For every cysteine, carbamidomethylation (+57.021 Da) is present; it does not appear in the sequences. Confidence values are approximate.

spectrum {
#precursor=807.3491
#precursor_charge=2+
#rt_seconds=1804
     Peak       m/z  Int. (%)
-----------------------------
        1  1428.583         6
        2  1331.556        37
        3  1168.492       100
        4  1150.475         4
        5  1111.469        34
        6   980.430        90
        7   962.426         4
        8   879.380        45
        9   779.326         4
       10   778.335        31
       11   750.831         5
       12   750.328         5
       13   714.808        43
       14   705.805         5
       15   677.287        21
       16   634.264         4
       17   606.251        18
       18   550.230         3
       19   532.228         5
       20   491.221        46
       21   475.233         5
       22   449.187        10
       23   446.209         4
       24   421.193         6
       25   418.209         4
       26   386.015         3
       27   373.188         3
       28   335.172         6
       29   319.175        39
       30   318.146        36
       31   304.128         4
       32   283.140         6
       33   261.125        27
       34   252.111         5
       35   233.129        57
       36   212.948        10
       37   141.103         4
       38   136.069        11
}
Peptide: GGAPYGMTTTADGDGSR, 0.99
Modified residues: none | Precursor mass error: +3.0 ppm | Matched intensity: 90% | Cleavages seen: 12 of 16 | Protein match: NAD(P)H dehydrogenase (quinone) (BruAb1_1054, Q57D82) | Taxon: Brucella abortus | Precursor neutral mass: 1612.684 Da
Labelled peaks: 233.129 int(PY-28), 261.125 int(PY), 283.140 b4, 318.146 int(PYG), 319.175 y3, 418.209 a5, 446.209 b5, 449.187 int(PYGM), 491.221 y5, 606.251 y6, 634.264 b7, 677.287 y7, 705.805 y14-18^2, 714.808 y14^2, 750.328 y15^2, 750.831 y15^2+i, 778.335 y8, 879.380 y9, 962.426 y10-18, 980.430 y10, 1111.469 y11, 1150.475 y12-18, 1168.492 y12, 1331.556 y13

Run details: Origin (species): Brucella abortus. Conditions of this sample: strain: 104-M; material: cells. Enzymatic digestion was performed using trypsin. The data come from Q Exactive.